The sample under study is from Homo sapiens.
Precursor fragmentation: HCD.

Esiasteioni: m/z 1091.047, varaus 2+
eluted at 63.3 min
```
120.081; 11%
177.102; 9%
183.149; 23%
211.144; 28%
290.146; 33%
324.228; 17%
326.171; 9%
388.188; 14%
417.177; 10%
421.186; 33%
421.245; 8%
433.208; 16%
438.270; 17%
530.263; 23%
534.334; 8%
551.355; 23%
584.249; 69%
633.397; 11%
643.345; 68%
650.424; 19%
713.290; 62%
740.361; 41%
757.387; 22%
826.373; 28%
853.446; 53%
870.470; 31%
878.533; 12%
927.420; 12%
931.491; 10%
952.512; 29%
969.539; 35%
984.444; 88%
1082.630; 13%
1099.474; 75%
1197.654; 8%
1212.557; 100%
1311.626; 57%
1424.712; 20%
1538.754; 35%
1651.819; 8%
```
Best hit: GFDPLLNLVLDGTIEYMRD
Confidence in the match: almost certain, 99%
Runners-up: none close
Molecular formula: C98H153N23O31S
Monoisotopic mass: 2180.0824 Da
Explained intensity: 93%
Species: Homo sapiens
Residues whose order the peaks leave open: G1-D3, R18-D19
Labelled peaks: 120.081 Imm-F; 177.102 a2; 183.149 internal PL-CO; 211.144 internal PL; 290.146 y2; 324.228 internal PLL; 326.171 internal DPL; 417.177 b4; 421.186 y3; 438.270 internal PLLN; 530.263 b5; 551.355 internal PLLNL; 584.249 y4; 643.345 b6; 650.424 internal PLLNLV; 713.290 y5; 740.361 b7-NH3; 757.387 b7; 826.373 y6; 853.446 b8-NH3; 870.470 b8; 927.420 y7; 931.491 y16++; 952.512 b9-NH3; 969.539 b9; 984.444 y8; 1082.630 b10; 1099.474 y9; 1197.654 b11; 1212.557 y10; 1311.626 y11; 1424.712 y12; 1538.754 y13